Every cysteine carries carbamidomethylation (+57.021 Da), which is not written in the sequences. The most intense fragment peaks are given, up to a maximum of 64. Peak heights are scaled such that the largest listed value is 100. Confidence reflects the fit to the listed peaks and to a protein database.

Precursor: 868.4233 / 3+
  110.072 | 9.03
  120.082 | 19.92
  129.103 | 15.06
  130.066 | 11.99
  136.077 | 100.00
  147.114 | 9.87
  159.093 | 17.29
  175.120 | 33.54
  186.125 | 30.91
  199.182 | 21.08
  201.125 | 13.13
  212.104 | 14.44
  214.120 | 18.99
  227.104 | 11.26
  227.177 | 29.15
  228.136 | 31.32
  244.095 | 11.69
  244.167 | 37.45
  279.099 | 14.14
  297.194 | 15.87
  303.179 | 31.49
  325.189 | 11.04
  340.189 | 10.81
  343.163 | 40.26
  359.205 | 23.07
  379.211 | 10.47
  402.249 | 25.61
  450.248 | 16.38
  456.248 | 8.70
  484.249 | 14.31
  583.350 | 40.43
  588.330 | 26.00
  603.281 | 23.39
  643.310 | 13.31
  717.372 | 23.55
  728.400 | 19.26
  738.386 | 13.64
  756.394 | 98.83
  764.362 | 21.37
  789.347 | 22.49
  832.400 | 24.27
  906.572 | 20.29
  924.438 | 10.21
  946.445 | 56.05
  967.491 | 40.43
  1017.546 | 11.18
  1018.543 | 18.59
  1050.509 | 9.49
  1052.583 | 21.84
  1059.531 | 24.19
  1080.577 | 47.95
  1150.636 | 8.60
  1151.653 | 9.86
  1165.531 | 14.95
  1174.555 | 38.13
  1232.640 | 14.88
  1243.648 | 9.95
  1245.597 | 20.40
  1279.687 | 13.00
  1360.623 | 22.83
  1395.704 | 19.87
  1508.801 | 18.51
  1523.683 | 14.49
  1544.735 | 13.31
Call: EEN[+0.9840]RIIPGGIYDADLNDEWVQR
Confidence: 99%
Modified residues: deamidation on N3
Theoretical neutral mass: 2602.2300 Da
Explained intensity: 66%
Cleavages seen: 15 of 21
Protein: Cystatin-S (CST4, P01036)
Residues: 25-46
Order not shown by the fragments: E1-I5, P7-G9
Annotated peaks:
- immonium Y, 136.08
- immonium W, 159.09
- y1, 175.12
- int II-CO, 199.18
- int PGG, 212.10
- int II, 227.18
- int LN, 228.14
- int YD, 279.10
- y2, 303.18
- int IPGG, 325.19
- int DLN, 343.16
- y3, 402.25
- b9 2+, 484.25
- y4, 588.33
- int PGGIYD, 603.28
- b5, 643.31
- y5, 717.37
- a6, 728.40
- b6-H2O, 738.39
- b6, 756.39
- b14-NH3 2+, 764.36
- y6, 832.40
- y16 2+, 924.44
- y7, 946.45
- b9, 967.49
- a10, 1052.58
- y8, 1059.53
- b10, 1080.58
- y9, 1174.56
- b11, 1243.65
- y10, 1245.60
- y11, 1360.62
- y12, 1523.68
- b14, 1544.74

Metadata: Sampled organism(s): Homo sapiens. For digestion, trypsin was used. Fragmentation was done with HCD.